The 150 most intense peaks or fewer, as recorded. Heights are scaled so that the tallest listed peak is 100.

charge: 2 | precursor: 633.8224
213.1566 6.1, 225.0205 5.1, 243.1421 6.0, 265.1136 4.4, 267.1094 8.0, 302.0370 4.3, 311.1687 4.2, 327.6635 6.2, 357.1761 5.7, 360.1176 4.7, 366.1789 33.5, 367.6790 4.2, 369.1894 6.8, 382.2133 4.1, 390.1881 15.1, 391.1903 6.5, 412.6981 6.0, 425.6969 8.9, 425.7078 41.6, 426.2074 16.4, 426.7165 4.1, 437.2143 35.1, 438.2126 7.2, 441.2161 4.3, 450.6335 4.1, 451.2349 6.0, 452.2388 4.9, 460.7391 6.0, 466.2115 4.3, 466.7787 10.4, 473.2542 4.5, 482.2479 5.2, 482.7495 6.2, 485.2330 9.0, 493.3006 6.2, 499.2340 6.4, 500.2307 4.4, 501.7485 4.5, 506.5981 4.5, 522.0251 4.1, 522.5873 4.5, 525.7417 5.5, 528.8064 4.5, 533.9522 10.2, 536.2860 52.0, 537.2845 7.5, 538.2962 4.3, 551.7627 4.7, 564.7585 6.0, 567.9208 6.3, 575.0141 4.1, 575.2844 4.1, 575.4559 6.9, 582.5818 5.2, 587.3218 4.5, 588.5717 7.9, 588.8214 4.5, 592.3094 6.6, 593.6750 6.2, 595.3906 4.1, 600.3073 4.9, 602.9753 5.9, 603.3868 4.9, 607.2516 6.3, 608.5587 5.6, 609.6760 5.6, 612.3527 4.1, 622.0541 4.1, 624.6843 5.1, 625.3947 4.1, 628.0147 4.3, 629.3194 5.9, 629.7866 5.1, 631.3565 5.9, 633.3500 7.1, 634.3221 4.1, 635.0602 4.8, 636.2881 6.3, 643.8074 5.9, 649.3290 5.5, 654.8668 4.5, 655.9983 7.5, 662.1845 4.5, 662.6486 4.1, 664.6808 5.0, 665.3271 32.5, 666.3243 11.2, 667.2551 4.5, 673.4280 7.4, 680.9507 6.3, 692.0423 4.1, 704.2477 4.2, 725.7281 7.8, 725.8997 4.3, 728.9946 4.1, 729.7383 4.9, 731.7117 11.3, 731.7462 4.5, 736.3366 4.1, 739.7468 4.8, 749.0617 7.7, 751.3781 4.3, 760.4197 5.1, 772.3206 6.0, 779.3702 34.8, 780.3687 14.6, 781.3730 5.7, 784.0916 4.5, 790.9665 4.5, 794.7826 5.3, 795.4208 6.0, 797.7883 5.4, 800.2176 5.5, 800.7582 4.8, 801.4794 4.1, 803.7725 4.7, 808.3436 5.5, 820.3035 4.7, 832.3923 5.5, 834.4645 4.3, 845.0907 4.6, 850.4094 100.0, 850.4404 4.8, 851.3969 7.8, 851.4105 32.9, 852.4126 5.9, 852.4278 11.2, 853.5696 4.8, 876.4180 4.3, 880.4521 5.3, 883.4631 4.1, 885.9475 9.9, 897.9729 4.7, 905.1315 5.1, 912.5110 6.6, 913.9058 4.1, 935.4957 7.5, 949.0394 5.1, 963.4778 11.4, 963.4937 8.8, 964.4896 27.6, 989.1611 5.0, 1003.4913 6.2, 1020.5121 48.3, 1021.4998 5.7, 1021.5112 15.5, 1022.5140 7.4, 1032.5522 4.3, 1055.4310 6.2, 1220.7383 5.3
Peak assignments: b2 +(+42.01)-SH at 267.1094 | b3 +V at 366.1789 | b4 +A at 437.2143 | b5 +V at 536.2860 | b6 +E at 665.3271 | b7 +N at 779.3702 | b7++ at 390.1881 | b8 +A at 850.4094 | b8++ at 425.7078 | b9 +L at 963.4937 | b9++ at 482.2479 | b10 +G at 1020.5121 | y9-H2O at 883.4631 | b8-H2O at 832.3923 | b10-NH3 at 1003.4913 | b10-H2O++ at 501.7485 | a7 at 751.3781 | a9 at 935.4957 | b8++ 13C at 426.2074 | b9++ 13C at 482.7495 | b5 13C at 537.2845 | b6 13C at 666.3243 | b7 13C at 780.3687 | b7 13C2 at 781.3730 | b8 13C at 851.4105 | b8 13C2 at 852.4126 | b10 13C at 1021.5112 | b10 13C2 at 1022.5140
Peptide: (+42.01)-SHVAVENALGLD
Match confidence: very high, 99%
PTMs: acetylation on the N-terminus | Calculated monoisotopic mass: 1265.6252 Da | Share of listed intensity explained: 45% | Backbone bonds with an ion: 9 of 11 | Protein's organism: Mus musculus | Residues the ladder does not order: S1-H2, L11-D12

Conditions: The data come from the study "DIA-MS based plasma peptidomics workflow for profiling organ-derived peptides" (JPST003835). The material is from Mus musculus. The sample: material: pancreas; extract: endogenous peptide extract. The peptides were analyzed without enzymatic digestion. Spectra were acquired on timsTOF HT.